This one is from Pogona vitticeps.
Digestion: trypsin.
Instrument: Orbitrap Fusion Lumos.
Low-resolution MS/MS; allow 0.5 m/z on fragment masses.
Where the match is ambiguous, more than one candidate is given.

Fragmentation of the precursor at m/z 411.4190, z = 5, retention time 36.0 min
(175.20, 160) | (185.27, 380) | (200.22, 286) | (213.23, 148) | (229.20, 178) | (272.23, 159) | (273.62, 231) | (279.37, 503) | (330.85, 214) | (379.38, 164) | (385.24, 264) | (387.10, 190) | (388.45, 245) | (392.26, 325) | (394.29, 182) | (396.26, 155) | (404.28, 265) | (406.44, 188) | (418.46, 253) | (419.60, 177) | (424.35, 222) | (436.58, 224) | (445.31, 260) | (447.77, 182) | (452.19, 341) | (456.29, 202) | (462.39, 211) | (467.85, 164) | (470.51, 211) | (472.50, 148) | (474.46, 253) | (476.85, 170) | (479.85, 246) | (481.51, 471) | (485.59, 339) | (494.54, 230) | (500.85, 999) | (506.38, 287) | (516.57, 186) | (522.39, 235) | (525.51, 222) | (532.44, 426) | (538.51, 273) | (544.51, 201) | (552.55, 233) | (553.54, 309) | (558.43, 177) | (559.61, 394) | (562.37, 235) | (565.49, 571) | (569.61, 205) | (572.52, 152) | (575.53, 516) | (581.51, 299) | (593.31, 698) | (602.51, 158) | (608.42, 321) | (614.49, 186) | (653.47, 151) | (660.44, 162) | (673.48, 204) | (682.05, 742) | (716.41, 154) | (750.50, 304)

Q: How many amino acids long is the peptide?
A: The peptide is 18 residues long.

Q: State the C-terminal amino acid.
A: Arginine, symbol R.

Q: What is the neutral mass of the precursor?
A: The calculation (m/z − 1.00728) × 5 returns 2052.059 Da.

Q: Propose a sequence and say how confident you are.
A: VIVEIHGAETDNDKKQTR, probability 99%

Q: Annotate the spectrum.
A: y1+ (175.20); y3+ (404.28); y4+ (532.44); y5+ (660.44); y9++ (553.54); y11++ (653.47); y12++ (682.05); y13++ (750.50); y13+++ (500.85); b2+ (213.23); b10++ (525.51); b16+++ (593.31); a2+ (185.27)

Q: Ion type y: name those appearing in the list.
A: y1, y3, y4, y5, y9, y11, y12 and y13.